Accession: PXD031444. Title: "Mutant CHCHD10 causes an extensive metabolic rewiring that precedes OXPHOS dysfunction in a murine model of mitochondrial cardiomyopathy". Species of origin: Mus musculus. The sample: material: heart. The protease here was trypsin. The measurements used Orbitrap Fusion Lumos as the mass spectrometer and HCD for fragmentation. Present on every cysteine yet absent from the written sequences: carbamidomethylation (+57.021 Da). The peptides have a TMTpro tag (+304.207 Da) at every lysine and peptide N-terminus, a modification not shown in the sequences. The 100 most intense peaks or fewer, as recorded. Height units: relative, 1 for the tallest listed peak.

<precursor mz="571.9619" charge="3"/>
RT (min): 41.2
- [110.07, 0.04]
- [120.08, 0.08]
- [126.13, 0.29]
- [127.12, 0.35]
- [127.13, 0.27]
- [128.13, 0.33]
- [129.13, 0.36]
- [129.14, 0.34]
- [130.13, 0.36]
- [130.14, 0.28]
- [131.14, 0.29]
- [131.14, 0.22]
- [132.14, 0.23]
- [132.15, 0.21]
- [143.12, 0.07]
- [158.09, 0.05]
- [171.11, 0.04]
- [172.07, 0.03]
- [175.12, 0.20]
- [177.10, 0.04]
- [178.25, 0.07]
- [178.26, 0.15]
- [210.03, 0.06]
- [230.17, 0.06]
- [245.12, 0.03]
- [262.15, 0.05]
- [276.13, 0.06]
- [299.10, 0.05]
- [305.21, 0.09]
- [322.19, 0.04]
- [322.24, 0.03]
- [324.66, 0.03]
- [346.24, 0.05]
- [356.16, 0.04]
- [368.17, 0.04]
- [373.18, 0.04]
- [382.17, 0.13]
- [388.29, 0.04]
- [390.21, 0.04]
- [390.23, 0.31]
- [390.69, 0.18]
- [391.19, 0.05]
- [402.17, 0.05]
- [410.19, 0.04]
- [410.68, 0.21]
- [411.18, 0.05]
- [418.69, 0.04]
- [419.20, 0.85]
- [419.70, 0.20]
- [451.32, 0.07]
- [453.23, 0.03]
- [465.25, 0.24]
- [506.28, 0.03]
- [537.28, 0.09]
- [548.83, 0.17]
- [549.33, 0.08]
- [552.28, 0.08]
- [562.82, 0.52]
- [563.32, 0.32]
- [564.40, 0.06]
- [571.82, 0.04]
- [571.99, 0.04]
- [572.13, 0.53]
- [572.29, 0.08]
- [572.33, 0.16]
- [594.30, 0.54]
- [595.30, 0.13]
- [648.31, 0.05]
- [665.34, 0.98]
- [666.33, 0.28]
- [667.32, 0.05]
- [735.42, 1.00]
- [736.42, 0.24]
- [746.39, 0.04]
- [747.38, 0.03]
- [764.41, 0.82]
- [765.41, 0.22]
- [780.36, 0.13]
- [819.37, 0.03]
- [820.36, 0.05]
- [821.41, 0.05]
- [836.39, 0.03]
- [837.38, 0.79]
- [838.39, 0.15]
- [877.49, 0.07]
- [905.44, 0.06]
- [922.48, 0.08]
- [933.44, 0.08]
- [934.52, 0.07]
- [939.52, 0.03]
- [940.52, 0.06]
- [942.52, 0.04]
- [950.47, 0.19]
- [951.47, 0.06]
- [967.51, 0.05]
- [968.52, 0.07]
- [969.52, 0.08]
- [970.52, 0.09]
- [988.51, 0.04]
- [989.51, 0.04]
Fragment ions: 175.12 = y1 +R; 262.15 = y2 +S; 390.21 = y3 +Q; 537.28 = y4 +F; 594.30 = y5 +G; 665.34 = y6 +A; 764.41 = y7 +V; 877.49 = y8 +L; 934.52 = y9 +G; 465.25 = b1 +C; 552.28 = b2 +S; 780.36 = b4 +NN; 837.38 = b5 +G; 950.47 = b6 +L; 158.09 = y1-NH3; 245.12 = y2-NH3; 373.18 = y3-NH3; 324.66 = y6-NH3 2+; 746.39 = y7-H2O; 747.38 = y7-NH3; 648.31 = b3-H2O; 819.37 = b5-H2O; 820.36 = b5-NH3; 933.44 = b6-NH3; 922.48 = a6; 143.12 = internal GL-CO; 171.11 = internal GL; 172.07 = internal NG; 276.13 = internal FQ; 120.08 = imm. F; 305.21 = intact tag; 126.13 = tag reporter; 127.12 = tag reporter; 127.13 = tag reporter; 128.13 = tag reporter; 129.13 = tag reporter; 129.14 = tag reporter; 130.13 = tag reporter; 130.14 = tag reporter; 131.14 = tag reporter; 131.14 = tag reporter; 132.14 = tag reporter; 132.15 = tag reporter; 595.30 = y5 isotope; 765.41 = y7 isotope; 838.39 = b5 isotope; 951.47 = b6 isotope
Top candidate: CSNNGLVAGFQSR
Reliability: near certain, 99%
Also possible: -
Modifications: only the fixed ones; Elemental formula: C65[13C]7H117N21[15N]2O23S; Precursor error: +2.9 ppm; Source protein: Dermatopontin (Dpt, Q9QZZ6); Order taken from the database: none